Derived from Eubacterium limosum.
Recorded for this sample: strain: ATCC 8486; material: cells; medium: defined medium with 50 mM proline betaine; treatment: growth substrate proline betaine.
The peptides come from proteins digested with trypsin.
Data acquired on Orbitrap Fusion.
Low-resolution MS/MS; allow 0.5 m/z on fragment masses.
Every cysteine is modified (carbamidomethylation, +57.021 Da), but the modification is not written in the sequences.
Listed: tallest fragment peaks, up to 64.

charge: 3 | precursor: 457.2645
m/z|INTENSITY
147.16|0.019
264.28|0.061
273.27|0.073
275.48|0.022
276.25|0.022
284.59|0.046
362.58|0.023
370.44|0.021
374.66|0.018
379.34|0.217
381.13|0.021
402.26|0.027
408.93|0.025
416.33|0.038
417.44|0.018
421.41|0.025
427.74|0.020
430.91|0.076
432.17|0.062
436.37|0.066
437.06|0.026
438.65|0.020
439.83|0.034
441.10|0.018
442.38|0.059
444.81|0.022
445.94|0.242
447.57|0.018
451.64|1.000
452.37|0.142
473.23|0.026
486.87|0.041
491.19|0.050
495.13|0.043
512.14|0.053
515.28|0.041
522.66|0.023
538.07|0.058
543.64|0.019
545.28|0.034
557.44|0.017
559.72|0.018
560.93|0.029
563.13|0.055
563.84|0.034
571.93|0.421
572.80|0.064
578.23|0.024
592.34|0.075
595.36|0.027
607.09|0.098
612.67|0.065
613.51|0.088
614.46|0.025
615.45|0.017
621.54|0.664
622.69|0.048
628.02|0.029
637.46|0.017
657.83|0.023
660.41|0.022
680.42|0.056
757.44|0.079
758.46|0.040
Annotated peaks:
| m/z | ion |
|---|---|
| 416.33 | y3 +LRK |
| 545.28 | y4 +E |
| 660.41 | y5 +D |
| 757.44 | y6 +P |
| 379.34 | y6²⁺ |
| 486.87 | y8²⁺ +NT |
| 571.93 | y10²⁺ +GI |
| 621.54 | y11²⁺ +V |
| 613.51 | b6 |
| 451.64 | precursor-H2O³⁺ |
| 614.46 | b6 isotope |
| 758.46 | y6 isotope |
Proposed sequence: KVGINTPDELRK
How sure: high, 99%
Other contenders: none close
Modified residues: none
Calculated mass: 1368.7725 Da
Precursor mass error: -0.6 ppm
Residues whose order the peaks leave open: G3-I4, N5-T6, L10-K12